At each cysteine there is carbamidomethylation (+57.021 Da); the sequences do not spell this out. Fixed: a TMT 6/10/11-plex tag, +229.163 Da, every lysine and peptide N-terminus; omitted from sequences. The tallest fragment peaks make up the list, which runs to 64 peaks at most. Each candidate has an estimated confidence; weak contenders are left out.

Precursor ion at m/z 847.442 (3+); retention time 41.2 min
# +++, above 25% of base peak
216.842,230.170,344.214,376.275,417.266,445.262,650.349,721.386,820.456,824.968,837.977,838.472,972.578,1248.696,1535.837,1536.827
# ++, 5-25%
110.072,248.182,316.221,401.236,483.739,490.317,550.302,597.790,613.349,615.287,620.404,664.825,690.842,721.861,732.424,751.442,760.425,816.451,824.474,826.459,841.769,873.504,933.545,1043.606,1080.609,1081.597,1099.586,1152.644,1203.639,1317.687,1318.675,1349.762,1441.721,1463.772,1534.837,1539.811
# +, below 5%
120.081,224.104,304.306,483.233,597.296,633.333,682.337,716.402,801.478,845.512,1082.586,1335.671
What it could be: {"REDESYGYVLPNHMMLK": "strong, 90%"}
Formula: C107[13C]8H180N26[15N]2O32S2
Calculated mass: 2539.2969 Da
Share of listed intensity explained: 16%
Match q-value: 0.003
Observed mass: 2539.304 Da
Order not fixed by the main ion series: R1-Y8, P11-H13, M15-L16
What each peak is: y1 376.275; y3 620.404; y4 751.442; y7 1099.586; y7^2 550.302; b8^2 615.287; b9^2 664.825; b10 1441.721; y7-17 1082.586; parent-17^3 841.769; immonium H 110.072; whole tag 230.170

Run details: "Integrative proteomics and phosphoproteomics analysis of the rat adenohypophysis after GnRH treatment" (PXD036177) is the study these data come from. Species: Rattus norvegicus. The digest was prepared with trypsin. Spectra were recorded on Q Exactive HF using HCD fragmentation.